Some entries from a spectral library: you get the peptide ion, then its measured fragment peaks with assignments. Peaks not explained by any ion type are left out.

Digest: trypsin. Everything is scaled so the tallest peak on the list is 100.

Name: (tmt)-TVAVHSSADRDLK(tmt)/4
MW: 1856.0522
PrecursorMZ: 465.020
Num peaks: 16
110.0714 100 imm. H
112.0870 7 imm. R-NH3
230.1699 42 intact tag
331.2165 7 b1
345.1973 5 y7³⁺
376.2751 46 y1
380.7474 6 y4²⁺
430.2858 18 b2
473.3279 8 a3
489.3575 11 y2
501.3232 42 b3
517.2939 7 y7²⁺
560.8097 24 y8²⁺
600.3913 20 b4
629.3388 5 y9²⁺
629.8412 6 y9²⁺ isotope
Chance of being right: 0.99

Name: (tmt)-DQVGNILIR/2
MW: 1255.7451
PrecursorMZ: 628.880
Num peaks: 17
158.0922 16 y1-NH3
175.1186 100 y1
230.1696 82 intact tag
271.1764 14 y2-NH3
285.1553 10 int. QVG
288.2019 10 y2
345.1965 45 b1
473.2548 32 b2
572.3226 22 b3
685.4360 15 y6
715.3919 12 a5
743.3861 94 b5
784.4999 11 y7
828.4762 17 a6
856.4695 55 b6
912.5589 45 y8
969.5524 19 b7
Chance of being right: 0.99

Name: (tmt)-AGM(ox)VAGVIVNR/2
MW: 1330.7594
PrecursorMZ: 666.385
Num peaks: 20
158.0921 4 y1-NH3
175.1188 18 y1
230.1698 31 intact tag
272.1352 7 y2-NH3
273.2119 9 a1
301.2066 11 b1
358.2278 6 b2
441.2644 6 b3-CH4SO
540.3336 6 b4-CH4SO
611.3713 4 b5-CH4SO
634.3863 100 p-CH4SO²⁺
657.4048 4 y6
668.3915 16 b6-CH4SO
728.4385 6 y7
732.3909 5 b6
767.4594 20 b7-CH4SO
827.5104 6 y8
831.4568 5 b7
880.5435 10 b8-CH4SO
967.5660 10 y10-CH4SO
Chance of being right: 0.99